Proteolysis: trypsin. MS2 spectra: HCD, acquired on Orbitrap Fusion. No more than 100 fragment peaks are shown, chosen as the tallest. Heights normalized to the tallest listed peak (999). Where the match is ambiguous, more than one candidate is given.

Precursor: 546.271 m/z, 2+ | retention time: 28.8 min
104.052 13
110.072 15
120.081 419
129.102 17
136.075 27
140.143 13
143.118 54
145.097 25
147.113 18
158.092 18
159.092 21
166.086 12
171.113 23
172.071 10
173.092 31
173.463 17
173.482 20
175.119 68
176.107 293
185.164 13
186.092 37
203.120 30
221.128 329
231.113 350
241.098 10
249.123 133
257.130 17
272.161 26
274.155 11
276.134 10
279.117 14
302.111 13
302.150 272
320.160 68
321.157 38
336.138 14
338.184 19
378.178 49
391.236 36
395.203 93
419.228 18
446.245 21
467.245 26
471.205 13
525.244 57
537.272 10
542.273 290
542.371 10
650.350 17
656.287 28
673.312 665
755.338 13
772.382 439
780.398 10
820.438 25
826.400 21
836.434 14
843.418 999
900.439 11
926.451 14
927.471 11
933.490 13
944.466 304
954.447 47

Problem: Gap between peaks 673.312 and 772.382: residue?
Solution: The match is valine (V): gap 99.070, residue mass 99.068.

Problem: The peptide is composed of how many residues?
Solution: The peptide is 9 residues long.

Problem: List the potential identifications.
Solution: FTAVMFGYR [very high]

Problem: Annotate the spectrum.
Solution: 175.12: y1, 338.18: y2, 395.20: y3, 542.27: y4, 673.31: y5, 772.38: y6, 843.42: y7, 944.47: y8, 249.12: b2, 320.16: b3, 419.23: b4, 158.09: y1-NH3, 321.16: y2-NH3, 378.18: y3-NH3, 525.24: y4-NH3, 656.29: y5-NH3, 826.40: y7-NH3, 926.45: y8-H2O, 231.11: b2-H2O, 302.15: b3-H2O, 221.13: a2, 391.24: a4, 143.12: internal AV-CO, 145.10: internal TA-CO, 171.11: internal AV, 173.09: internal TA, 272.16: internal TAV, 279.12: internal MF, 336.14: internal MFG, 104.05: immonium M, 120.08: immonium F, 136.08: immonium Y

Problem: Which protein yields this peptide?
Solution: Phospholipase ABHD3 (Abhd3, Q91ZH7), residues 308 to 316.

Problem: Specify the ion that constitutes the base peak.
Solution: The ion y7 accounts for m/z 843.418: the last 7 residues (AVMFGYR), charge 1+.